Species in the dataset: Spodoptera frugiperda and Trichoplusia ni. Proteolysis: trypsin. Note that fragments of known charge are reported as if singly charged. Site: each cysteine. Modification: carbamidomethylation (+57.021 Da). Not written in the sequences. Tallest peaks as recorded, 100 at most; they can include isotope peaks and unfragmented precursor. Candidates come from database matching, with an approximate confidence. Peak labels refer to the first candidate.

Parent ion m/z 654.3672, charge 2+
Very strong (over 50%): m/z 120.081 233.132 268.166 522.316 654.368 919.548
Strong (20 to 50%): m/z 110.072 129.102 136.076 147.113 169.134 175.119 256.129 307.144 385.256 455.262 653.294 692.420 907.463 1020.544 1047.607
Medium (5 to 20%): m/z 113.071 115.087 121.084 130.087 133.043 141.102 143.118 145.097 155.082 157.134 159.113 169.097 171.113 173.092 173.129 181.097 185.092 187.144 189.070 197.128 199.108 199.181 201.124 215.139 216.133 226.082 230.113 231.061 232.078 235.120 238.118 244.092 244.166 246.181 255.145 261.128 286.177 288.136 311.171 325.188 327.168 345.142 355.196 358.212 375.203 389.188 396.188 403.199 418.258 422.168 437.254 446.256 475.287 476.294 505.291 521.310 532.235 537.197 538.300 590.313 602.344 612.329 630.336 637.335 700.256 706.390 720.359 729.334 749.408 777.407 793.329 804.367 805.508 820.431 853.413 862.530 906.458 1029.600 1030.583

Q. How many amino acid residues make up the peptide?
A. It has 12 residues.

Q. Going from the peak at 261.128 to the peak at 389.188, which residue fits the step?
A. Spacing 128.060 -> glutamine (Q), residue mass 128.059.

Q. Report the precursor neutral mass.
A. (m/z − 1.00728) × 2 = 1306.720 Da.

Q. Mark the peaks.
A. 654.37 is p^2; 522.32 is y4; 268.17 is int(GIP); 919.55 is y9; 233.13 is a2; 692.42 is y6; 175.12 is y1; 1047.61 is y10; 110.07 is Imm-H; 1020.54 is b10; 325.19 is b3-CH4SO; 505.29 is y4-NH3; 261.13 is b2; 389.19 is b3; 862.53 is y8; 1030.58 is y10-NH3; 197.13 is b2-CH4SO; 805.51 is y7

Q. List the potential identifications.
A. M[Oxidation]LQGGIGIPHIR
Conf.: 99%

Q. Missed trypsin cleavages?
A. No missed sites.

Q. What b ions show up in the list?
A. b2, b3 and b10.

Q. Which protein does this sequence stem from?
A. non-specific serine/threonine protein kinase (LOC118270268, A0A9R0EZL8, Spodoptera frugiperda), residues 69 to 80; the same sequence is also encoded elsewhere (other genes: 2).

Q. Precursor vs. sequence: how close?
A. The m/z calculates to 654.3663, so the error is +1.4 ppm.